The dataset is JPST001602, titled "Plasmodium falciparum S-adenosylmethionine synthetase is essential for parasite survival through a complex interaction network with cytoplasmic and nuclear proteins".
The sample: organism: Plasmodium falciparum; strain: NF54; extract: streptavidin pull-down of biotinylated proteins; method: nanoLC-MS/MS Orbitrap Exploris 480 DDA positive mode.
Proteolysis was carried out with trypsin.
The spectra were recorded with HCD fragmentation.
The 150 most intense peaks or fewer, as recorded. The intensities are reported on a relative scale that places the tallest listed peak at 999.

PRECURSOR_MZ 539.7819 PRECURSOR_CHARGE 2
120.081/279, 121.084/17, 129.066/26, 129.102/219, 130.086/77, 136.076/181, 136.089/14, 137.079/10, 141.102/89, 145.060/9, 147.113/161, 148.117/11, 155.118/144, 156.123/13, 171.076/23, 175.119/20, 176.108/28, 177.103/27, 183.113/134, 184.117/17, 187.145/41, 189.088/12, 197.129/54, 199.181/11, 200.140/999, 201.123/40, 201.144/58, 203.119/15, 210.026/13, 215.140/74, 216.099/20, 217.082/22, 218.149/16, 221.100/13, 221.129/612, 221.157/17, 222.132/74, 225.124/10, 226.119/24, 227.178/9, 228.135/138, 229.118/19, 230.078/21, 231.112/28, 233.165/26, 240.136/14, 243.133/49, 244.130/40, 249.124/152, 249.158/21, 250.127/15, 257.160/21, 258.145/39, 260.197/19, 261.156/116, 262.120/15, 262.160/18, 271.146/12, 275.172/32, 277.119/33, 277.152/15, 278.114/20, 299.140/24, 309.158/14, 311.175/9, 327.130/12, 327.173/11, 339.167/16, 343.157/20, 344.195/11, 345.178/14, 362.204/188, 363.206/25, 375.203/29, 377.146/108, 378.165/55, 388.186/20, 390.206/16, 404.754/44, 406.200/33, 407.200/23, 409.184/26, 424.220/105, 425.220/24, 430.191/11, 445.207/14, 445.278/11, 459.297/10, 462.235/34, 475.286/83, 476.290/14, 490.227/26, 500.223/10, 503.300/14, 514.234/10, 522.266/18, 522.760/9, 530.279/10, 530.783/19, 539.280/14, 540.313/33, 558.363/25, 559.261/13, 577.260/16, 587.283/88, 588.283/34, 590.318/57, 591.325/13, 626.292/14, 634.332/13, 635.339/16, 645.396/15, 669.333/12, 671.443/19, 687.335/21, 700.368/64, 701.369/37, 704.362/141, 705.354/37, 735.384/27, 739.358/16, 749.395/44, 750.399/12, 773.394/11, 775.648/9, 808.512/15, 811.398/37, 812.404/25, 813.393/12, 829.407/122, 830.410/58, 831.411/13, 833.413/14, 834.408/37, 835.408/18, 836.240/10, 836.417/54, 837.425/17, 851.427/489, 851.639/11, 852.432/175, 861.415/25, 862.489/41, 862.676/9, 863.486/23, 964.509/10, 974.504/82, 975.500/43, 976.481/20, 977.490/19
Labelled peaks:
147.11  y1 +K
275.17  y2 +Q
362.20  y3 +S
475.29  y4 +I
590.32  y5 +D
704.36  y6 +N
851.43  y7 +F
964.51  y8 +I
228.14  b2 +NI
375.20  b3 +F
129.10  y1-H2O
130.09  y1-NH3
257.16  y2-H2O
258.15  y2-NH3
344.20  y3-H2O
345.18  y3-NH3
687.34  y6-NH3
833.41  y7-H2O
834.41  y7-NH3
200.14  a2
183.11  internal IS-H2O
201.12  internal IS
216.10  internal SQ
229.12  internal DI
230.08  internal ND
262.12  internal FN
377.15  internal FND
430.19  internal NDIS
490.23  internal IFND
120.08  imm(F)
121.08  imm(F) M+1
148.12  y1 M+1
184.12  internal IS-H2O M+1
201.14  a2 M+1
363.21  y3 M+1
476.29  y4 M+1
591.33  y5 M+1
835.41  y7-NH3 M+1
852.43  y7 M+1
Interpretation: NIFNDISQK, probability 0.99
PTMs: none | Calculated mass: 1077.5455 Da | Precursor mass error: +3.5 ppm | Share of listed intensity explained: 49%
Another precursor seems to contribute: TFELYYNK (2+), giving b2 249.12, y2 261.16, b3 378.17, y3 424.22, y4 587.28, y5 700.37, y6 829.41, y7 976.48